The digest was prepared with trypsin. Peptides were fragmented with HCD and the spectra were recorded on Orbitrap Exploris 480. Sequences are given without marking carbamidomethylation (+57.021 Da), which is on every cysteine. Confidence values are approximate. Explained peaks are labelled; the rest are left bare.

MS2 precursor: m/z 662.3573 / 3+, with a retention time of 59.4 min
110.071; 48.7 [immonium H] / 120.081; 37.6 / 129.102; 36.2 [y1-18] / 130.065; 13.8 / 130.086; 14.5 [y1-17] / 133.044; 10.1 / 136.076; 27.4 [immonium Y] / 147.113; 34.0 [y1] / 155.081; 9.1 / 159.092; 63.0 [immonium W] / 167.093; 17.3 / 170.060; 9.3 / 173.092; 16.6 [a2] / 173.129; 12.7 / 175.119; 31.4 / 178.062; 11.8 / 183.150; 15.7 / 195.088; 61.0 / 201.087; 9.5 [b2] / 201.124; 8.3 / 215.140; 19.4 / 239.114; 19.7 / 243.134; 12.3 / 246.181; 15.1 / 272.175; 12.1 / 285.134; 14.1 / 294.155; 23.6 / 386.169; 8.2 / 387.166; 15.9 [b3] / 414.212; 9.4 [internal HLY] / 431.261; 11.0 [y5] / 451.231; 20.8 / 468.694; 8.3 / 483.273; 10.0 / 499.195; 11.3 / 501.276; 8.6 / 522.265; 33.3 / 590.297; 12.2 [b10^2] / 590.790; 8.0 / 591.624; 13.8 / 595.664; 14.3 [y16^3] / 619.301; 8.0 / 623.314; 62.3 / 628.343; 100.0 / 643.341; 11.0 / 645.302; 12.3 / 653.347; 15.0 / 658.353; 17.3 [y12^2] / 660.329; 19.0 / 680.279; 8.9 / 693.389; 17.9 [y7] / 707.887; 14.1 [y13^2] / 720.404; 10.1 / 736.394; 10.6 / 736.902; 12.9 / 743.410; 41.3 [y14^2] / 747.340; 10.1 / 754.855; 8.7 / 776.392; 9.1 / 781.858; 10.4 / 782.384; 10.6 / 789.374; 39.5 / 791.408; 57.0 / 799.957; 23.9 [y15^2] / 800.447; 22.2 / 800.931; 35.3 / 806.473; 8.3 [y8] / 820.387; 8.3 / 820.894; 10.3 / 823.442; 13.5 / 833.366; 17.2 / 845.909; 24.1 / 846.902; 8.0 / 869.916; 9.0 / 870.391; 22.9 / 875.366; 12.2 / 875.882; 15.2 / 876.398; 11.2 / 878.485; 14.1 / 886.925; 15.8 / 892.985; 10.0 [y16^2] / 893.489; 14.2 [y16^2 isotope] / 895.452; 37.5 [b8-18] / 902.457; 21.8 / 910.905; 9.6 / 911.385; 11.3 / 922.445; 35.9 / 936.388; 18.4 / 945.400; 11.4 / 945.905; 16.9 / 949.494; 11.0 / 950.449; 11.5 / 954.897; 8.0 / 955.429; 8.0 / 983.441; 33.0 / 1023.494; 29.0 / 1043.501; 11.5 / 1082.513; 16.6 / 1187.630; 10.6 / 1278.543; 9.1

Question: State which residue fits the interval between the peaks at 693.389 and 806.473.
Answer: A difference of 113.084 is observed; it matches leucine or isoleucine (L/I), residue mass 113.084.

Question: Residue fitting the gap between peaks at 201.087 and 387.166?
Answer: Gap 186.079: tryptophan (W), residue mass 186.079.

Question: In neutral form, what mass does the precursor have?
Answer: The value is 1984.050 Da, the product of (m/z − 1.00728) and 3.

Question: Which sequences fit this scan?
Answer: AEWLAVKDEHLYVGGLGK (prob. 99%)